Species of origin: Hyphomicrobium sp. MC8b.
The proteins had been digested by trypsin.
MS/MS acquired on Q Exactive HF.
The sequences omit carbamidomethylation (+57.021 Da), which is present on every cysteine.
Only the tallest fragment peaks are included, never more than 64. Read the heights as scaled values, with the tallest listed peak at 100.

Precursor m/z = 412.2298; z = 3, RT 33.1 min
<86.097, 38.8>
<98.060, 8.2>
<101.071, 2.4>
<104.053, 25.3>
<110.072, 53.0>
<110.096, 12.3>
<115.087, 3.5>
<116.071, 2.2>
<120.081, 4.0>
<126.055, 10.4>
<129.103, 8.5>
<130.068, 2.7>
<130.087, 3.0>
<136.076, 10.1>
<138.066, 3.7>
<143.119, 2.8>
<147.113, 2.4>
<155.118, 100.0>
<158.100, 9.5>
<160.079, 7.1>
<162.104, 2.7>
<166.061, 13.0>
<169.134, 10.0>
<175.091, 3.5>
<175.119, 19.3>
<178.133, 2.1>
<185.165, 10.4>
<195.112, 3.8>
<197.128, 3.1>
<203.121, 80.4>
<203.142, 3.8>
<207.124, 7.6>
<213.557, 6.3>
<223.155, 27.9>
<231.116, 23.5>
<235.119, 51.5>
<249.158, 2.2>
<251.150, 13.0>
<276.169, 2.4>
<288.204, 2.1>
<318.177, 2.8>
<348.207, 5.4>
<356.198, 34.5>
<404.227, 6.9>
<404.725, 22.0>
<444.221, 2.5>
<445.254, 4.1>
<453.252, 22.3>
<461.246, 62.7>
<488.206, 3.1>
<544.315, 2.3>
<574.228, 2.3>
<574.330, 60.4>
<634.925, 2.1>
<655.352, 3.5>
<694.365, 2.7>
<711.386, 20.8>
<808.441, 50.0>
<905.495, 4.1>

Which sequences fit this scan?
{"VMVPPHIGAGTR": "99%"}

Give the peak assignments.
86.097 immonium L/I, 104.053 immonium M, 110.072 immonium H, 169.134 VP-CO internal, 175.119 y1, 195.112 PP internal, 197.128 VP internal, 203.121 a2, 207.124 PH-CO internal, 223.155 HI-CO internal, 231.116 b2, 235.119 PH internal, 251.150 HI internal, 276.169 y2, 356.198 y7(2+), 404.227 y4, 404.725 y8(2+), 444.221 y5-NH3, 445.254 PPHI internal, 453.252 y9(2+), 461.246 y5, 574.330 y6, 694.365 y7-NH3, 711.386 y7, 808.441 y8, 905.495 y9

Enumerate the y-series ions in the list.
y1, y2, y4, y5, y6, y7, y8 and y9.

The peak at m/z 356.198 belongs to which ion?
m/z 356.198 corresponds to y7(2+), i.e. the last 7 residues (HIGAGTR), charge 2+.

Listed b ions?
b2.